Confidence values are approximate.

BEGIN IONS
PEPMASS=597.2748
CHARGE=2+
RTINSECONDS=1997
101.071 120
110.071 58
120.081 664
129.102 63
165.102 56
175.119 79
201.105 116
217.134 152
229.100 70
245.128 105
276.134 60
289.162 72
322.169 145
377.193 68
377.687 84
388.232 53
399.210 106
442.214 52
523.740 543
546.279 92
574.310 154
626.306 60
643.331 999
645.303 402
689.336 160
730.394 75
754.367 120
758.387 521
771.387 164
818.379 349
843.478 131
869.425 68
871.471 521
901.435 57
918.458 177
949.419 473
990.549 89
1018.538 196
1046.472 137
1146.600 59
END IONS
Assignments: 175.12 (y1) | 289.16 (y3) | 388.23 (y4) | 574.31 (y5) | 689.34 (y6) | 818.38 (y7) | 949.42 (y8) | 1046.47 (y9) | 523.74 (y9++) | 245.13 (b2) | 217.13 (a2) | 120.08 (immonium F)
Call: FPMEDWVGGR (prob. 99%)
PTMs: none
Monoisotopic mass: 1192.5335 Da
Precursor mass error: +1.3 ppm
Share of listed intensity explained: 38%
Backbone bonds with an ion: 8 of 9
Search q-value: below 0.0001
Protein match: Glucose-6-phosphate isomerase (pgi, B2UNS2)
Organism: Akkermansia muciniphila
Observed mass: 1192.535 Da
Residues the ladder does not order: none
Further peaks fit a co-eluting peptide: IRDMEILFQPFHSR (3+), giving 399.21 (y3) | 546.28 (y4) | 643.33 (y5) | 645.30 (b5) | 758.39 (b6) | 771.39 (y6) | 871.47 (b7) | 918.46 (y7) | 1018.54 (b8) | 1146.60 (b9)

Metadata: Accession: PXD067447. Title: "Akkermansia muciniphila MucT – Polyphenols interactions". Species of origin: Akkermansia muciniphila ATCC BAA-835. The sample: strain: MucT (ATCC BAA-835); material: cells; medium: basal medium; treatment: vehicle control; time: 12 h. The digest was prepared with trypsin. Instrument used: Orbitrap Exploris 480. Fragmentation used: HCD.